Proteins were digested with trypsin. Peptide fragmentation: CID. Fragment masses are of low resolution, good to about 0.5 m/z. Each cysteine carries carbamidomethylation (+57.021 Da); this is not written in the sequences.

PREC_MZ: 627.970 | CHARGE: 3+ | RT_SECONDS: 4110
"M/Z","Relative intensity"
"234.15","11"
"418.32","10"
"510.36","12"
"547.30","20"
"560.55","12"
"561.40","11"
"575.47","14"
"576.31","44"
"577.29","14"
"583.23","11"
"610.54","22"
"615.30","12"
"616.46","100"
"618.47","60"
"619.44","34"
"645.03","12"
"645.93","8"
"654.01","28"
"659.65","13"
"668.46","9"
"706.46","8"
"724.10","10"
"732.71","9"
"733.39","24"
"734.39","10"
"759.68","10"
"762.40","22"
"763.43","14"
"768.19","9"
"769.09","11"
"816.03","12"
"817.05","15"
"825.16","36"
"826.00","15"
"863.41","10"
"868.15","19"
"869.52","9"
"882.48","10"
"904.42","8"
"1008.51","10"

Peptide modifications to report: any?
Modifications to report: none.

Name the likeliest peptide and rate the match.
#1 KGQYVWTDGNDAEALSK 99%

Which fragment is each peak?
y2 234.15; y4 418.32; y10 2+ 510.36; y5 547.30; b10 2+ 575.47; b5 576.31; b5 isotope 577.29; y6 618.47; y12 2+ 654.01; b12 2+ 668.46; b13 2+ 732.71; y7 733.39; y7 isotope 734.39; b6 762.40; b15-H2O 2+ 816.03; b15 2+ 825.16; b7 863.41; y9 904.42

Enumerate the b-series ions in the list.
b5, b6, b7, b10, b12, b13 and b15.

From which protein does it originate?
fumarate hydratase (CGI_10019072, K1QCF5), residues 144 to 160 (shared; other genes: 1).

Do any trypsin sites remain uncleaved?
The missed-cleavage count is 1, with no cut after K1.

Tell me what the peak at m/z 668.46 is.
m/z 668.46 represents b12 2+, namely the first 12 residues (KGQYVWTDGNDA), charge 2+.